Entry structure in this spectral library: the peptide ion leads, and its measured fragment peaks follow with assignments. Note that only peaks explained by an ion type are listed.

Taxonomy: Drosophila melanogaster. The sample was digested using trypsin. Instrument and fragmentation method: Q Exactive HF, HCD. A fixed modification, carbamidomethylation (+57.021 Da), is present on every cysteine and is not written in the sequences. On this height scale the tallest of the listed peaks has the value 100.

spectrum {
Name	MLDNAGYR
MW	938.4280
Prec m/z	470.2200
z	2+
m=86.0971 h=62 = imm(L/I)
m=104.0534 h=60 = imm(M)
m=136.0759 h=8 = imm(Y)
m=158.0928 h=5 = y1-NH3
m=175.1193 h=16 = y1
m=217.1371 h=100 = a2
m=245.1321 h=10 = b2
m=360.1603 h=5 = b3
m=395.2035 h=12 = y3
m=466.2431 h=11 = y4
m=563.2578 h=4 = y5-NH3
m=580.2847 h=37 = y5
m=678.2849 h=6 = y6-NH3
m=695.3110 h=56 = y6
m=808.3959 h=12 = y7
}
Chance of being right: 99%